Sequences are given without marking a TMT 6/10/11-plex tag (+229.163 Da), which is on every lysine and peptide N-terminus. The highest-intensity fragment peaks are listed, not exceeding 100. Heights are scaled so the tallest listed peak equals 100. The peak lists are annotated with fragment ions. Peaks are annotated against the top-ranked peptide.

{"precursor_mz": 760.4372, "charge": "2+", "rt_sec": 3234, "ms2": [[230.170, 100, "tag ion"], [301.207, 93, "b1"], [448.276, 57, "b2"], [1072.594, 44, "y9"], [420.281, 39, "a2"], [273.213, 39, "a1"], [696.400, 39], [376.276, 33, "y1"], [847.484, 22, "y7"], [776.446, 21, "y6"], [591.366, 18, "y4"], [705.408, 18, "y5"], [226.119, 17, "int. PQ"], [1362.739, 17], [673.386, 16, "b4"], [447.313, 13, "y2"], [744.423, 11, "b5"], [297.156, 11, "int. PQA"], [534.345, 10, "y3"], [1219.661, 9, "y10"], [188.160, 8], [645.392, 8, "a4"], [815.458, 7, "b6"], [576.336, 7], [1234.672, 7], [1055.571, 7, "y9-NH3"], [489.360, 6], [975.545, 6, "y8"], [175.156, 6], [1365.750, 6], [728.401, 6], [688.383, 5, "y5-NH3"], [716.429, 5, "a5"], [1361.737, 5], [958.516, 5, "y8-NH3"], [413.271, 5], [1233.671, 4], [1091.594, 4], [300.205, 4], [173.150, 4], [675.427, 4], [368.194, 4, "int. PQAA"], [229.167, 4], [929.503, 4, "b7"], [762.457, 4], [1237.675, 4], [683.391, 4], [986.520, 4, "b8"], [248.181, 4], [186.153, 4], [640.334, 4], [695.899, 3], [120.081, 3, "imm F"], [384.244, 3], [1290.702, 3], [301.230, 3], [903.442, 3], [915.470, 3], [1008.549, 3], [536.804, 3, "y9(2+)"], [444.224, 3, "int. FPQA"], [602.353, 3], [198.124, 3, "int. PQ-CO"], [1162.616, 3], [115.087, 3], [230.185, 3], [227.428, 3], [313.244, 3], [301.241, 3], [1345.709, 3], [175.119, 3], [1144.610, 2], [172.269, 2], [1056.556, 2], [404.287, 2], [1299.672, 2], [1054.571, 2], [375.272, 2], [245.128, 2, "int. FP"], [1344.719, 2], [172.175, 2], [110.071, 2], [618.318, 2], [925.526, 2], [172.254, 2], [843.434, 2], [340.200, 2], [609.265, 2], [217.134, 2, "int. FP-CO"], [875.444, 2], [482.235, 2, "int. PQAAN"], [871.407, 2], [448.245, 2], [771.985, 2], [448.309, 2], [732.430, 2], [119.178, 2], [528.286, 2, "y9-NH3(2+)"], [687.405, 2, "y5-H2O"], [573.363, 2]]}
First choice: AFPQAANGSAK
Est. probability: 99%
PTMs: only the fixed ones
Calculated monoisotopic mass: 1518.8560 Da
Mass error: +2.5 ppm
Matched intensity: 72%
Bonds covered: 10 of 10
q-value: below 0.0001
Species: Homo sapiens
Measured neutral mass: 1518.860 Da
Order taken from the database: none

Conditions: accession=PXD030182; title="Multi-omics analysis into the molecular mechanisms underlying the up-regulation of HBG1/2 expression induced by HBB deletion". Sampled organism(s): Homo sapiens. FASP trypsin digestion, 6-plex TMT labelling, HPLC peptide fractionation, TiO2 phosphopeptide enrichment; nano-LC (EASY-nLC 1000) C18 gradient with formic acid/acetonitrile, Orbitrap Exploris 480, DDA top-15 HCD. Experimental condition: strain: HUDEP2; material: cells; mixed conditions: wild type and HBB knockout. The sample was digested using trypsin. Fragmentation = HCD.